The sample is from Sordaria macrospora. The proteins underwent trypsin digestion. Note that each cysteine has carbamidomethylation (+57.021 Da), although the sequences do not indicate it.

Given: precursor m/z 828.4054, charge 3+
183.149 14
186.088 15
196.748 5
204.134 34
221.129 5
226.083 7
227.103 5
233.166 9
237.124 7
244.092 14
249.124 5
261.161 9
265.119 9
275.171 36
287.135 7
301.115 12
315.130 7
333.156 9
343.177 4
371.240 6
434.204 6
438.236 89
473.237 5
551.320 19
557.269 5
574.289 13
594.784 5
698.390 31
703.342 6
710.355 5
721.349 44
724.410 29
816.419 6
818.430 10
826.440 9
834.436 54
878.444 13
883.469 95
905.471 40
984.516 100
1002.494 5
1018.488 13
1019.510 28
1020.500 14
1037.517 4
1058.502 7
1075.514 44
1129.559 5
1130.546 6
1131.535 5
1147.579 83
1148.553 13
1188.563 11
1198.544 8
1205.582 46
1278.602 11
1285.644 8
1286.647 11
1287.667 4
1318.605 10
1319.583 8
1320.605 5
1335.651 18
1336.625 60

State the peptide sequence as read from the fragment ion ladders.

Charge 3+ and m/z 828.4054 put the neutral mass of the precursor at 2482.194 Da.

In the y series, reading runs from the C-terminus and begins at water plus a proton (19.018):
y2 204.134: +185.116 = a gap, perhaps G + K
y3 275.171: +71.037 = A
y4 438.236: +163.065 = Y
y5 551.320: +113.084 = L/I
y6 698.390: +147.070 = F
y7 826.440: +128.050 = Q
y8 883.469: +57.029 = G
y9 984.516: +101.047 = T
y10 1147.579: +163.063 = Y
y11 1278.602: +131.023 = M
Remaining mass between the last y ion and MH+: 1204.60 = an unread stretch

b-ion ladder, read starting at the N-terminus, from a single proton (1.007):
b? 473.237: +472.230 = an unread stretch
b? 574.289: +101.052 = T
b? 721.349: +147.060 = F
b? 834.436: +113.087 = L/I
b? 905.471: +71.035 = A
b? 1019.510: +114.039 = N
b? 1148.553: +129.043 = E
b? 1205.582: +57.029 = G
b? 1336.625: +131.043 = M

That gives <472.230>TFLANEGMYTGQFLYA<185.116>; these steps do not settle the rest. L stands for leucine or isoleucine, which have the same mass.

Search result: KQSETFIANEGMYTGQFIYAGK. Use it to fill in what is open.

472.230 Da is KQSE, whose residues add up to 472.228.
185.116 Da is GK, whose residues add up to 185.116.
The peptide's calculated mass is 2482.184 Da.

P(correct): 99%
Fragment annotation: 186.09 AN internal | 204.13 y2 | 221.13 TF-CO internal | 226.08 NE-H2O internal | 233.17 FI-CO internal | 237.12 b4++ | 244.09 NE internal | 249.12 TF internal | 261.16 FI internal | 265.12 YT internal | 275.17 y3 | 287.14 TGQ internal | 301.12 NEG internal | 315.13 ANE internal | 333.16 GQF internal | 434.20 TGQF internal | 438.24 y4 | 473.24 b4 | 551.32 y5 | 574.29 b5 | 594.78 b11-NH3++ | 698.39 y6 | 703.34 b6-H2O | 721.35 b6 | 816.42 b7-H2O | 826.44 y7 | 834.44 b7 | 883.47 y8 | 905.47 b8 | 984.52 y9 | 1002.49 b9-NH3 | 1019.51 b9 | 1129.56 y10-H2O | 1130.55 b10-H2O | 1131.54 b10-NH3 | 1147.58 y10 | 1148.55 b10 | 1188.56 b11-NH3 | 1205.58 b11 | 1278.60 y11 | 1318.61 b12-H2O | 1319.58 b12-NH3 | 1335.65 y12 | 1336.63 b12